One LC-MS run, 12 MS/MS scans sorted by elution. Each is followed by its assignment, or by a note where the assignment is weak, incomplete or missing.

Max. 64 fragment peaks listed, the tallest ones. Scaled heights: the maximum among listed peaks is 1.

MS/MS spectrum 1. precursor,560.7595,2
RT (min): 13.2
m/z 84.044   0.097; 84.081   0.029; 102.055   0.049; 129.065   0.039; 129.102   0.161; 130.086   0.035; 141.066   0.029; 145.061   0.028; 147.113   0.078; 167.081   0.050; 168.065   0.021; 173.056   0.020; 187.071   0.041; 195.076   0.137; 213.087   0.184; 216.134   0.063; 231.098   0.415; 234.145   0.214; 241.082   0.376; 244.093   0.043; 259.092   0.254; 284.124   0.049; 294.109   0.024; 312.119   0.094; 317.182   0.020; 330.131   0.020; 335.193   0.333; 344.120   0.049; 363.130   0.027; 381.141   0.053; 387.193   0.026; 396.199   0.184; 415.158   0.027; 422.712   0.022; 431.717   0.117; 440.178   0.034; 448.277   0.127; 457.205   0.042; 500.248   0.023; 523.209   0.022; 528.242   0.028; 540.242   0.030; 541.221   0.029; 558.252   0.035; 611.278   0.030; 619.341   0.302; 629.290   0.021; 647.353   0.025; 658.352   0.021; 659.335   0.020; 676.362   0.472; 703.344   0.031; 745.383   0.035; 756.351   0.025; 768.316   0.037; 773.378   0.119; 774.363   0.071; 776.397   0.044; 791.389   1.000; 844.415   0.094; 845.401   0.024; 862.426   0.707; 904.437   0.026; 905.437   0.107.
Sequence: EEAN[+0.9840]GGNLTSK, secure
Explained peaks: y1 = 147.113, y2 = 234.145, y3 = 335.193, y4 = 448.277, y6 = 619.341, y7 = 676.362, y8 = 791.389, y8 2+ = 396.199, y9 = 862.426, y9 2+ = 431.717, b2 = 259.092, b3 = 330.131, y1-H2O = 129.102, y1-NH3 = 130.086, y2-H2O = 216.134, y3-H2O = 317.182, y7-H2O = 658.352, y7-NH3 = 659.335, y8-H2O = 773.378, y8-NH3 = 774.363, y8-H2O 2+ = 387.193, y9-H2O = 844.415, y9-NH3 = 845.401, y9-H2O 2+ = 422.712, b2-H2O = 241.082, b3-H2O = 312.119, b8-H2O = 768.316, a1 = 102.055, a2 = 231.098, internal N[+0.9840]G-CO = 145.061, internal N[+0.9840]G = 173.056, internal AN[+0.9840] = 187.071, internal AN[+0.9840]G = 244.093, internal N[+0.9840]GGN = 344.120, imm. E-H2O = 84.044, imm. K-NH3 = 84.081

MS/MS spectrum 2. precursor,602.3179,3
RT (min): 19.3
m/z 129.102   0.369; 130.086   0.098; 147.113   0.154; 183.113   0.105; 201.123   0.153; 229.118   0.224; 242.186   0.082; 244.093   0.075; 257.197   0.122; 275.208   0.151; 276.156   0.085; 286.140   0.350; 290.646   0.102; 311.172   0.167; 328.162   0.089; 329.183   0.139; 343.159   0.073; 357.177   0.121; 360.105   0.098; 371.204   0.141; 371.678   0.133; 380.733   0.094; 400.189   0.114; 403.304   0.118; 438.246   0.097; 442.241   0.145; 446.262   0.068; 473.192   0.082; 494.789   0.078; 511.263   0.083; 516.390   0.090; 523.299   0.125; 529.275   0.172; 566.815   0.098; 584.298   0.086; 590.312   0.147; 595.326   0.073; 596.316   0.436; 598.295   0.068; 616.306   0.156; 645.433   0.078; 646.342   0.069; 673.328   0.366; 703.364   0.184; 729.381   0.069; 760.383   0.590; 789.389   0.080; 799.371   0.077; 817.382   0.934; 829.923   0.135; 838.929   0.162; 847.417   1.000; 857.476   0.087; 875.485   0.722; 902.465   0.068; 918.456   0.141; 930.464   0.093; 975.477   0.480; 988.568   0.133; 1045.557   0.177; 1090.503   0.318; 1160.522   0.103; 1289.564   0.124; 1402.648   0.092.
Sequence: not identified

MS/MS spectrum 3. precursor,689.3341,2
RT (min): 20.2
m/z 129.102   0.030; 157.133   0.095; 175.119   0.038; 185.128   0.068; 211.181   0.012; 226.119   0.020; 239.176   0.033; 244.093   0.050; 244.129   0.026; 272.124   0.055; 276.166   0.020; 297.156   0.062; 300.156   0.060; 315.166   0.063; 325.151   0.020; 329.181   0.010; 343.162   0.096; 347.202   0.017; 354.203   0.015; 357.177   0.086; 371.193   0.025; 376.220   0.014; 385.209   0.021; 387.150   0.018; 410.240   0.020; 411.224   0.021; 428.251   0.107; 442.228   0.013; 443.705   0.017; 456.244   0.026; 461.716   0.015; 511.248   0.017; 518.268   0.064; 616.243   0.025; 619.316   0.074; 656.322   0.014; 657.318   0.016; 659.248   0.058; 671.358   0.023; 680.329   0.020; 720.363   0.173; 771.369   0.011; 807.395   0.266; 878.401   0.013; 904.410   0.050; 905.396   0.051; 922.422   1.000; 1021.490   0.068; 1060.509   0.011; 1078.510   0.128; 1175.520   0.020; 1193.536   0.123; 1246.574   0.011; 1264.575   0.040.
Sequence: IADGVN[+0.9840]STTGNATR, secure
Explained peaks: y1 = 175.119, y2 = 276.166, y3 = 347.202, y5 = 518.268, y6 = 619.316, y7 = 720.363, y8 = 807.395, y9 = 922.422, y9 2+ = 461.716, y10 = 1021.490, y10 2+ = 511.248, y11 = 1078.510, y12 = 1193.536, y13 = 1264.575, b2 = 185.128, b3 = 300.156, b4 = 357.177, b5 = 456.244, y9-H2O = 904.410, y9-NH3 = 905.396, y11-H2O = 1060.509, y12-H2O = 1175.520, y13-H2O = 1246.574, a2 = 157.133, a4 = 329.181, a5 = 428.251, precursor-H2O 2+ = 680.329, internal ADG = 244.093, internal DGV = 272.124, internal ADGV = 343.162, internal DGVN[+0.9840] = 387.150

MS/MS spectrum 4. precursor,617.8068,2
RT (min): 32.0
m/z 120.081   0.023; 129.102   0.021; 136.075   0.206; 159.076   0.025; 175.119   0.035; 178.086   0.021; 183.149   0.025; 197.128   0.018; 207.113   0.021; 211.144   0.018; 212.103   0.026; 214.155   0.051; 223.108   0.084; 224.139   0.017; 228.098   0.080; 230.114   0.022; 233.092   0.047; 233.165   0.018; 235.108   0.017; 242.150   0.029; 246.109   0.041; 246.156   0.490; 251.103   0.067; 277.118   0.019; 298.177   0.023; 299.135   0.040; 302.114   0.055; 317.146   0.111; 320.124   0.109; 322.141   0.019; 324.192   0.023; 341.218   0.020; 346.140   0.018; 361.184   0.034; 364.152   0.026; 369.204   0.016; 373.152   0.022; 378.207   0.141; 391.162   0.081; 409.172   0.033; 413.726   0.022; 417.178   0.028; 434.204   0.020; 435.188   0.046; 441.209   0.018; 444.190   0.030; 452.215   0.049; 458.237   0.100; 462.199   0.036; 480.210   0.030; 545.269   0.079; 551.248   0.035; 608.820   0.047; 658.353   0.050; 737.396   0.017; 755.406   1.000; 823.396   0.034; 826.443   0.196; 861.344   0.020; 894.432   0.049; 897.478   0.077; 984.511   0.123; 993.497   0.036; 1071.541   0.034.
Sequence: YSSAAPLSPN[+0.9840]AR, secure
Explained peaks: y1 = 175.119, y2 = 246.156, y3 = 361.184, y4 = 458.237, y5 = 545.269, y6 = 658.353, y7 = 755.406, y7 2+ = 378.207, y8 = 826.443, y8 2+ = 413.726, y9 = 897.478, y10 = 984.511, y11 = 1071.541, b2 = 251.103, b4 = 409.172, b5 = 480.210, y4-NH3 = 441.209, y7-H2O = 737.396, y7-H2O 2+ = 369.204, b2-H2O = 233.092, b3-H2O = 320.124, b4-H2O = 391.162, b5-H2O = 462.199, a2 = 223.108, a5 = 452.215, internal SA = 159.076, internal PL-CO = 183.149, internal PL = 211.144, internal SAA-H2O = 212.103, internal SSA-H2O = 228.098, internal SAA = 230.114, internal SSA = 246.109, internal PLS = 298.177, internal SSAA = 317.146, imm. Y = 136.075

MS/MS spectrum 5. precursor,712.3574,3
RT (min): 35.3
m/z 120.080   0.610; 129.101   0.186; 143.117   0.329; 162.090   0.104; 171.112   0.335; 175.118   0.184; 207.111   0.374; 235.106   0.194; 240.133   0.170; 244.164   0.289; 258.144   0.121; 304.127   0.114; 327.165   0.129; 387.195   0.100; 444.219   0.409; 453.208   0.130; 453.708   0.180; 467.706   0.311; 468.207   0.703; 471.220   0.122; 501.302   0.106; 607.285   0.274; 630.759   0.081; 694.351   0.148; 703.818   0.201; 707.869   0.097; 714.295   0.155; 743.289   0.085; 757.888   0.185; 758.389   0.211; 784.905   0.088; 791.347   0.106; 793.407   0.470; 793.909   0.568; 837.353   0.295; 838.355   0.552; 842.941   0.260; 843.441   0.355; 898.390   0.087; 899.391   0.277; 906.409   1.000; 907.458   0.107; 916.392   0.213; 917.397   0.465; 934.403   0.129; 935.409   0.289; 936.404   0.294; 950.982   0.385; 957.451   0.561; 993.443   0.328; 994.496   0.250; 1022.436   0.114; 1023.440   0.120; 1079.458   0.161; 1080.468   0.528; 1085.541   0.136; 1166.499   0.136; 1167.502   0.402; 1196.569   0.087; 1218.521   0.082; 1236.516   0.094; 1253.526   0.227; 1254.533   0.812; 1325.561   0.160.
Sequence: FSSQ[+0.9840]VATSIQKPDEDEKPK, probable
Explained peaks: y2 = 244.164, y4 = 501.302, y8 = 957.451, y9 = 1085.541, y13 2+ = 757.888, y14 2+ = 793.407, y15 2+ = 842.941, y16 2+ = 907.458, y17 2+ = 950.982, y18 2+ = 994.496, b2 = 235.106, y1-H2O = 129.101, y10-NH3 = 1196.569, y14-NH3 2+ = 784.905, b3-H2O = 304.127, b8-H2O = 791.347, a2 = 207.111, internal PDEDEK = 714.295, imm. F = 120.080, y13 2+ 13C = 758.389, y14 2+ 13C = 793.909, y15 2+ 13C = 843.441

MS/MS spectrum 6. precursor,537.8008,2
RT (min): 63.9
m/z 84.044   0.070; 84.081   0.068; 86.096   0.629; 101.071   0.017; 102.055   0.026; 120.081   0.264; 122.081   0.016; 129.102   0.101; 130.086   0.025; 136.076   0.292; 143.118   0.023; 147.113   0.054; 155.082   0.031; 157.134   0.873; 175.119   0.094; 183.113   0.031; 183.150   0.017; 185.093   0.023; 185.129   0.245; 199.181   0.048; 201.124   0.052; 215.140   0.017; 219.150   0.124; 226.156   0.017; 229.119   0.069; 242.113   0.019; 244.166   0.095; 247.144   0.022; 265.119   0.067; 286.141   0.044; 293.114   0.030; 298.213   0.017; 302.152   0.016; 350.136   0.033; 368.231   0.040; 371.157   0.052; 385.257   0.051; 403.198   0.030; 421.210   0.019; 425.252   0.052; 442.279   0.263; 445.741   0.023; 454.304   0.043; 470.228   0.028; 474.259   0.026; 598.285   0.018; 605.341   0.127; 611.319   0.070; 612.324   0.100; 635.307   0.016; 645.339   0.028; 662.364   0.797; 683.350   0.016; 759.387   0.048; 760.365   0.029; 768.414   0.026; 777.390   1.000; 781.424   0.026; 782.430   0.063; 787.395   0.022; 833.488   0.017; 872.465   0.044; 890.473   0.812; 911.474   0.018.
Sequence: AIIN[+0.9840]GYGPLR, secure
Explained peaks: y1 = 175.119, y3 = 385.257, y4 = 442.279, y5 = 605.341, y6 = 662.364, y7 = 777.390, y8 = 890.473, y8 2+ = 445.741, b2 = 185.129, b3 = 298.213, b8 = 787.395, y3-NH3 = 368.231, y4-NH3 = 425.252, y6-NH3 = 645.339, y7-NH3 = 760.365, a2 = 157.134, internal GP = 155.082, internal IN[+0.9840]-CO = 201.124, internal IN[+0.9840] = 229.119, internal IN[+0.9840]G = 286.141, imm. L/I = 86.096, imm. Y = 136.076

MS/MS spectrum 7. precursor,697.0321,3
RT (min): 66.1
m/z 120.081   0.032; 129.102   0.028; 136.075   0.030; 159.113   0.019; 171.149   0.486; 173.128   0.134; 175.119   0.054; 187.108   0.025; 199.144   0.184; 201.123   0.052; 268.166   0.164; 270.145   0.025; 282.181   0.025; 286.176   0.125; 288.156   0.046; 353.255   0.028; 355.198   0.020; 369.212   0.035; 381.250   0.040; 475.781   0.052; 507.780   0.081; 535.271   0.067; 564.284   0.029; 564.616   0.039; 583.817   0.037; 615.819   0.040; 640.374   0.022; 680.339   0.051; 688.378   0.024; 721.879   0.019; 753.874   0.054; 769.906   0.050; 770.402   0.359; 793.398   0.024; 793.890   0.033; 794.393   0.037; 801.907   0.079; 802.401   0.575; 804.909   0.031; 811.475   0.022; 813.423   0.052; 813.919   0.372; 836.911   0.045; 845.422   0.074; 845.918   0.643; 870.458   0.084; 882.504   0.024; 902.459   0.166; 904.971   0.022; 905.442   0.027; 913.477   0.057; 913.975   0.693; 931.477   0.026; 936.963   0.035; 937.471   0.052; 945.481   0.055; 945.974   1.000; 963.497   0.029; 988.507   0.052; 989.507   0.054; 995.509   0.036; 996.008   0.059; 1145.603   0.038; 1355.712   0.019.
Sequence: VVSISPFQ[+0.9840]SEGPRPVM[+15.9949]VSR, secure
Explained peaks: y1 = 175.119, y9 2+ = 507.780, y11 2+ = 615.819, y12 2+ = 680.339, y13 2+ = 753.874, y14 2+ = 802.401, y15 2+ = 845.918, y16 2+ = 902.459, y17 2+ = 945.974, y18 2+ = 995.509, b2 = 199.144, b3 = 286.176, y9-CH4SO 2+ = 475.781, y11-CH4SO 2+ = 583.817, y13-CH4SO 2+ = 721.879, y14-CH4SO 2+ = 770.402, y14-H2O 2+ = 793.398, y14-NH3 2+ = 793.890, y15-CH4SO 2+ = 813.919, y15-H2O 2+ = 836.911, y16-CH4SO 2+ = 870.458, y17-CH4SO 2+ = 913.975, y17-H2O 2+ = 936.963, b3-H2O = 268.166, b4-H2O = 381.250, a2 = 171.149, internal VS-CO = 159.113, internal SI-CO = 173.128, internal VS = 187.108, internal SI = 201.123, internal SIS-H2O = 270.145, internal SIS = 288.156, imm. F = 120.081, y14-NH3 2+ 13C = 794.393, y17-H2O 2+ 13C = 937.471, y18 2+ 13C = 996.008

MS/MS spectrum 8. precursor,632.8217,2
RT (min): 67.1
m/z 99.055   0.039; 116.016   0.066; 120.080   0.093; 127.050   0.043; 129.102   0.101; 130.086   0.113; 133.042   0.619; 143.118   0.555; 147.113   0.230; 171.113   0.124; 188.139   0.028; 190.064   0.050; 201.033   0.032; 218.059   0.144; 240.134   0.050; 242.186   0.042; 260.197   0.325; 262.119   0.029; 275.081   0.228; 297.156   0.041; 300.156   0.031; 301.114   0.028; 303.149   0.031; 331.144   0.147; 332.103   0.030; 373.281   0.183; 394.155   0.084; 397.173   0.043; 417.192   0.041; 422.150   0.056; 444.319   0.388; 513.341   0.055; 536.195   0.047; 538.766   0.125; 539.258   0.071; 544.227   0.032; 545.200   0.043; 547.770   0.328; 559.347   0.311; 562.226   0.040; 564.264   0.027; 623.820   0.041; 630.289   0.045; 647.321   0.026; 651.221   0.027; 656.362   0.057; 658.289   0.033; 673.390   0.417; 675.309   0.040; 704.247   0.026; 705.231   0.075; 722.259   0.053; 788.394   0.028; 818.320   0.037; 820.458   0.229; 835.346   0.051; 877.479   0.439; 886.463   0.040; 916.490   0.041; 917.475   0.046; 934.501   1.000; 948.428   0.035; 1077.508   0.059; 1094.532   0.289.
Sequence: GLC[+57.0215]GGFNN[+0.9840]AILK, secure
Explained peaks: y1 = 147.113, y2 = 260.197, y3 = 373.281, y4 = 444.319, y5 = 559.347, y6 = 673.390, y7 = 820.458, y8 = 877.479, y9 = 934.501, y10 = 1094.532, y10 2+ = 547.770, b2 = 171.113, b3 = 331.144, y1-H2O = 129.102, y1-NH3 = 130.086, y2-H2O = 242.186, y6-NH3 = 656.362, y9-NH3 = 917.475, y10-NH3 = 1077.508, y10-NH3 2+ = 539.258, a2 = 143.118, a3 = 303.149, precursor-H2O 2+ = 623.820, internal C[+57.0215]G-CO = 190.064, internal C[+57.0215]G = 218.059, internal FN = 262.119, internal C[+57.0215]GG = 275.081, internal N[+0.9840]AI = 300.156, internal NN[+0.9840]A = 301.114, internal C[+57.0215]GGF = 422.150, imm. F = 120.080, imm. C(cam) = 133.042

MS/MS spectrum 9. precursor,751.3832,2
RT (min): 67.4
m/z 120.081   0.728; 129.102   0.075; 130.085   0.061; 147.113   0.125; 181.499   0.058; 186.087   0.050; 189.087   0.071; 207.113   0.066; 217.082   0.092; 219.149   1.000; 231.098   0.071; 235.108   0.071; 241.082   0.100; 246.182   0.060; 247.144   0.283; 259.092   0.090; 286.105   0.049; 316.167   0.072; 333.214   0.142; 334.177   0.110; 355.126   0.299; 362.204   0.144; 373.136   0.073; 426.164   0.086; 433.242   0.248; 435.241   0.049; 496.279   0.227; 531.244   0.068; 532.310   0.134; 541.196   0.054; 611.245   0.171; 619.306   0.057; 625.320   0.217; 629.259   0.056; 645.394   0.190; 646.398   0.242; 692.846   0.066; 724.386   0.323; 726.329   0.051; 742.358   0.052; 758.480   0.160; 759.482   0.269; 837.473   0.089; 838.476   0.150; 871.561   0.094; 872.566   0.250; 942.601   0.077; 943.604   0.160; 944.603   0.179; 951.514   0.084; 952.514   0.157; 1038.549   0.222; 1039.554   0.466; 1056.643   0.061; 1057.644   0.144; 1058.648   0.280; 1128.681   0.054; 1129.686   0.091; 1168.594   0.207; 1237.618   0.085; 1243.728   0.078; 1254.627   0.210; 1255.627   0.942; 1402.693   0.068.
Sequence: VFSESNIVEYSVK at M+1, secure
Explained peaks: y1 = 147.113, y2 = 246.182, y3 = 333.214, y4 = 496.279, y5 = 625.320, y6 = 724.386, y7 = 837.473, y8 = 951.514, y9 = 1038.549, y11 = 1254.627, b2 = 247.144, b3 = 334.177, y1-H2O = 129.102, y1-NH3 = 130.085, y11-NH3 2+ = 619.306, b3-H2O = 316.167, a2 = 219.149, imm. F = 120.081, y7 13C = 838.476, y8 13C = 952.514, y9 13C = 1039.554, y11 13C = 1255.627

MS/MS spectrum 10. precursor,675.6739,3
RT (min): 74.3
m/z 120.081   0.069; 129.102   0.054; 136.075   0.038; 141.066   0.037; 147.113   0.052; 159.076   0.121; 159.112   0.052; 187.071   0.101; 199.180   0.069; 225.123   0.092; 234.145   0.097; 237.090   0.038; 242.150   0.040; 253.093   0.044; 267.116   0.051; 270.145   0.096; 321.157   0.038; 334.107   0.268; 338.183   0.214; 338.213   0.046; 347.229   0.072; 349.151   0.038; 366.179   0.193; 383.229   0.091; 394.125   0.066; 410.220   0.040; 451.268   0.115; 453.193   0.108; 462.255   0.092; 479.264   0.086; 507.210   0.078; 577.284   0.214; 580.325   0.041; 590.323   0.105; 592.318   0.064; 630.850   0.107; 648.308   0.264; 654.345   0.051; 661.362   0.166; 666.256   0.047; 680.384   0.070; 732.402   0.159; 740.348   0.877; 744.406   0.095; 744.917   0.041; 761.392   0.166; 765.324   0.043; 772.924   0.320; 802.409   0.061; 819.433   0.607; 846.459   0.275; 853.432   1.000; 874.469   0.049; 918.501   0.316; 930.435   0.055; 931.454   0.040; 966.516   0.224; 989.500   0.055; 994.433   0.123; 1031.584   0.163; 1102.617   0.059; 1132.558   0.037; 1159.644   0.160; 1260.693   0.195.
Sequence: N[+0.9840]AM[+15.9949]FGGAVTGALVSAASNNKK, secure
Explained peaks: y1 = 147.113, y5 = 590.323, y6 = 661.362, y7 = 732.402, y8 = 819.433, y8 2+ = 410.220, y9 = 918.501, y10 = 1031.584, y11 = 1102.617, y12 = 1159.644, y12 2+ = 580.325, y13 = 1260.693, y13 2+ = 630.850, y14 2+ = 680.384, y17 2+ = 772.924, y18 2+ = 846.459, b2 = 187.071, b3 = 334.107, b7 = 666.256, b8 = 765.324, b11 = 994.433, y1-H2O = 129.102, y8-NH3 = 802.409, b11-CH4SO = 930.435, a2 = 159.076, precursor-CH4SO 3+ = 654.345, internal GAL = 242.150, imm. F = 120.081

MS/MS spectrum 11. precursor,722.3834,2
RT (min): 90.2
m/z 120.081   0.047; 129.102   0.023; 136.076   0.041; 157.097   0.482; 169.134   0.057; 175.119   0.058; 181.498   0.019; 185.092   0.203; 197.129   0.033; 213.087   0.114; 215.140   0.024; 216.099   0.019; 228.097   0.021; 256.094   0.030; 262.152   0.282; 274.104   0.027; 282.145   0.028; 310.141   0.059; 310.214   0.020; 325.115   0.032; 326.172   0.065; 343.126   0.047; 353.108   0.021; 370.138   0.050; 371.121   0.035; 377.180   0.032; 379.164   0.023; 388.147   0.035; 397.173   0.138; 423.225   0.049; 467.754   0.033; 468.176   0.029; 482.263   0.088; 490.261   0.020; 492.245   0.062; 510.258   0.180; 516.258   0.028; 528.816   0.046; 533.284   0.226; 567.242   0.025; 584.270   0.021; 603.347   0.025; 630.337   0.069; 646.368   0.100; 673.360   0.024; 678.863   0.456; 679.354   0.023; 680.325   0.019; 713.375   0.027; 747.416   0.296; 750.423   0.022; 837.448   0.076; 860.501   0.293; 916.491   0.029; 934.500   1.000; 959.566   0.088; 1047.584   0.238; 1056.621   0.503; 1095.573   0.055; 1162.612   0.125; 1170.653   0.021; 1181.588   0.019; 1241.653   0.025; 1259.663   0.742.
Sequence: N[+0.9840]GTNPVLTLPFNR, probable
Explained peaks: y1 = 175.119, y4 = 533.284, y5 = 646.368, y6 = 747.416, y7 = 860.501, y8 = 959.566, y9 = 1056.621, y9 2+ = 528.816, b3 = 274.104, b4 = 388.147, b6 = 584.270, y4-NH3 = 516.258, b3-H2O = 256.094, b4-H2O = 370.138, b4-NH3 = 371.121, b5-NH3 = 468.176, b6-NH3 = 567.242, b7-NH3 = 680.325, precursor-H2O 2+ = 713.375, internal PVL = 310.214, imm. F = 120.081
Probable second peptide in the scan: SPPDLPSFLLDSR, 2+, precursor 722.38. Ions: b2 = 185.092, y2 = 262.152, b3 = 282.145, y3 = 377.180, b4 = 397.173, y4 = 490.261, b5 = 510.258, y5 = 603.347, y7 = 837.448, y8 = 934.500, y9 = 1047.584, y10 = 1162.612, y11 = 1259.663

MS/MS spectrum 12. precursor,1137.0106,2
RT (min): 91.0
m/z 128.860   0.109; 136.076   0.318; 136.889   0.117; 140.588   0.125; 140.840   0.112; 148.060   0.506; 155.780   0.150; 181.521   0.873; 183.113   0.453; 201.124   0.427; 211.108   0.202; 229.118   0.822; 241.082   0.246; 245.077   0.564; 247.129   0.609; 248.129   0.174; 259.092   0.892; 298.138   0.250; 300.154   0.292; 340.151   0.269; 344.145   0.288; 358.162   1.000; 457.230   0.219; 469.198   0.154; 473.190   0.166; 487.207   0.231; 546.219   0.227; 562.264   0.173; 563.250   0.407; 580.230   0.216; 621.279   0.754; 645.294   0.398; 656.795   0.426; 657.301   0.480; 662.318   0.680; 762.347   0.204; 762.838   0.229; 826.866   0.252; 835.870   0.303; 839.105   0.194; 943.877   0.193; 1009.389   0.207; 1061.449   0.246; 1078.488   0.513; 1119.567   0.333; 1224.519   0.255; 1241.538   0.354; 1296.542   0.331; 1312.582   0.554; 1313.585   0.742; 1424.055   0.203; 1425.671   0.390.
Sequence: VN[+0.9840]YANVSTNNYALDEVEEVE, favoured or VNYAN[+0.9840]VSTNNYALDEVEEVE, outside chance
Explained peaks for the leading candidate: y1 = 148.060, y2 = 247.129, b5 = 563.250, b6 = 662.318, b10 = 1078.488, b11 = 1241.538, b12 = 1312.582, b13 = 1425.671, y2-H2O = 229.118, y3-H2O = 358.162, y4-H2O = 487.207, b5-NH3 = 546.219, b6-NH3 = 645.294, b10-NH3 = 1061.449, b11-NH3 = 1224.519, internal ALD = 300.154, internal DEV = 344.145, internal LDEV = 457.230, internal DEVE = 473.190, imm. Y = 136.076, b12 13C = 1313.585

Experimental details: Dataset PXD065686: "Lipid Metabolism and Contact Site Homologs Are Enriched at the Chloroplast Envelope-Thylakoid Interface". Sample source (organism): Lathyrus oleraceus. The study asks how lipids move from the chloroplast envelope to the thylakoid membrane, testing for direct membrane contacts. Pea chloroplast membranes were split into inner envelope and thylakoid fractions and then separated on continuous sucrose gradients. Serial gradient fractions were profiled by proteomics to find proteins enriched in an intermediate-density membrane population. Recorded for this sample: material: chloroplast membrane fraction; extract: sucrose gradient membrane fraction, in-gel tryptic digest. Proteolysis: trypsin. MS/MS acquired on Orbitrap Eclipse.